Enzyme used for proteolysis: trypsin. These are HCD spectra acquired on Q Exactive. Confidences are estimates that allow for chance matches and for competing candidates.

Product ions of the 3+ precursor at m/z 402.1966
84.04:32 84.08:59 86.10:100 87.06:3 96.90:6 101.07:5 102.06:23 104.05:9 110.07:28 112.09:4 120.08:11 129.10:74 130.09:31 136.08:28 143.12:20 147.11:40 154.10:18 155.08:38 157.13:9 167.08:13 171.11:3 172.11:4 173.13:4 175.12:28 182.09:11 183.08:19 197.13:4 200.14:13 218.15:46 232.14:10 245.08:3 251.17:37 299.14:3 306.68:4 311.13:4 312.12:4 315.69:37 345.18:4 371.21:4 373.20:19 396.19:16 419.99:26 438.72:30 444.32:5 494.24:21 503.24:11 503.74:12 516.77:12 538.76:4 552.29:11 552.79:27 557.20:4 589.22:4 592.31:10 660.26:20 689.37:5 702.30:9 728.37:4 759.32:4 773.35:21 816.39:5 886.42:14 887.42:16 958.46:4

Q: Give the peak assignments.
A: y1+ +R (175.12), y2+ +G (232.14), y4++ +LR (251.17), y5++ +E (315.69), y6++ +D (373.20), y7++ +M (438.72), y8++ +E (503.24), y9++ +A (538.76), y3-NH3+ (371.21), y5-H2O++ (306.68), y6-NH3+ (728.37), y8-H2O++ (494.24), b2-H2O+ (182.09), b2-NH3+ (183.08), b3-H2O+ (311.13), b3-NH3+ (312.12), b5-H2O+ (557.20), a1+ (101.07), a2+ (172.11), parent-H2O+++ (396.19), imm(E-H2O) (84.04), imm(L/I) (86.10), imm(E) (102.06), imm(M) (104.05), imm(R-NH3) (112.09), y8++ 13C (503.74)

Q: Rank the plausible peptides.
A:
1. QAEMDELRGR	high

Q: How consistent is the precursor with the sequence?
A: m/z (calc) = 402.1961; error = +1.1 ppm.

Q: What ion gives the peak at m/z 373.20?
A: The ion observed at m/z 373.20 is y6++. It represents the last 6 residues (DELRGR), charge 2+.

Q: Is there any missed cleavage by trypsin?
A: Missed cleavage count: 1; located after R8.